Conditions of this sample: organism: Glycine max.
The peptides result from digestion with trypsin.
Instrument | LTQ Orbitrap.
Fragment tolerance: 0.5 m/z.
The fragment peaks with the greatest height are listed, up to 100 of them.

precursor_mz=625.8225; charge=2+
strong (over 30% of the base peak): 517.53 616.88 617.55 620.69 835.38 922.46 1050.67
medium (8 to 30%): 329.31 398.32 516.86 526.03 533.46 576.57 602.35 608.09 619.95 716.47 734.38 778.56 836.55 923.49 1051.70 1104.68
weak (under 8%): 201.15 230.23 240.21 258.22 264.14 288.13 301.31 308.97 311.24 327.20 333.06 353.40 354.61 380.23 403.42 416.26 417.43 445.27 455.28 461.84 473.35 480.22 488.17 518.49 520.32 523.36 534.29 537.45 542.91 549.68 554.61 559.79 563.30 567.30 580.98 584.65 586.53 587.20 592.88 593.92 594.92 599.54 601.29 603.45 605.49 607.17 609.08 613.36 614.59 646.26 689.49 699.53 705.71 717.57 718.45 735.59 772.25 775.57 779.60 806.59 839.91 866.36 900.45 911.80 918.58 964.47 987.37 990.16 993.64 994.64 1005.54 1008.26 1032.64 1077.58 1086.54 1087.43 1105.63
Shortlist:
#1 VTGASGFNPSSVK	high, 99%
Matched intensity: 68%; Bonds covered: 11 of 12; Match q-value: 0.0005; Observed mass: 1249.630 Da; Residues the ladder does not order: P9-S10
Assignments:
- 517.53: y5
- 778.56: y7
- 835.38: y8
- 922.46: y9
- 993.64: y10
- 1050.67: y11
- 526.03: y11++
- 576.57: y12++
- 329.31: b4
- 416.26: b5
- 473.35: b6
- 620.69: b7
- 734.38: b8
- 918.58: b10
- 1005.54: b11
- 1104.68: b12
- 613.36: y6-H2O
- 1032.64: y11-H2O
- 516.86: y11-H2O++
- 240.21: b3-H2O
- 311.24: b4-H2O
- 398.32: b5-H2O
- 455.28: b6-H2O
- 602.35: b7-H2O
- 716.47: b8-H2O
- 230.23: a3
- 301.31: a4
- 616.88: precursor-H2O++
- 417.43: b5 M+1
- 518.49: y5 M+1
- 779.60: y7 M+1
- 836.55: y8 M+1
- 923.49: y9 M+1
- 1051.70: y11 M+1
- 1105.63: b12 M+1